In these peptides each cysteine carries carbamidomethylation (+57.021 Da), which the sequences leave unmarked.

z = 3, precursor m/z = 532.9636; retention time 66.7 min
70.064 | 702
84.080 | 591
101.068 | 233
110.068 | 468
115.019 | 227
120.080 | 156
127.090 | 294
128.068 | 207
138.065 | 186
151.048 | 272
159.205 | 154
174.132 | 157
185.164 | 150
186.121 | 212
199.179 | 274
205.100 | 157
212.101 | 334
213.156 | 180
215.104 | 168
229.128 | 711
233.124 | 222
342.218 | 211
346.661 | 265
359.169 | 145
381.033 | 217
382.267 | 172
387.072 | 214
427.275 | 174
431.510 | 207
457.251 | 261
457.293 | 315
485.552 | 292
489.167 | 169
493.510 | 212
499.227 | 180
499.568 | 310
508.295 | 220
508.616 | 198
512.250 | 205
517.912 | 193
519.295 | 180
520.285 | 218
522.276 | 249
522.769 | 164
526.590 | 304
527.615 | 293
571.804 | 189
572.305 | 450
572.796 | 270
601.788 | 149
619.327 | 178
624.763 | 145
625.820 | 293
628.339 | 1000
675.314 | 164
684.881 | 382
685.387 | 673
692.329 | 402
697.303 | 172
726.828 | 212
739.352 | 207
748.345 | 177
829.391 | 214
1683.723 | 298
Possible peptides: {"GK[Carbamyl]LIVTIHPSFGER": 0.40}
Matched peaks: 70.064 imm(P), 110.068 imm(H), 120.080 imm(F), 212.101 b2-NH3, 229.128 b2, 342.218 b3, 522.276 y9++, 571.804 y10++, 619.327 y11-H2O++, 628.339 y11++, 675.314 y6-NH3, 684.881 y12++, 692.329 y6, 829.391 y7

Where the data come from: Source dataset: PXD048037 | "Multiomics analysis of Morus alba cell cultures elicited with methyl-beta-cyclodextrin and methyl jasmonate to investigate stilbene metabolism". The sample originates from Morus alba. Sample details: material: suspension culture cells; extract: total protein, phenol extraction, tryptic digest. The peptides come from proteins digested with trypsin. Note that the data were acquired on 6550 iFunnel Q-TOF LC/MS with CID fragmentation.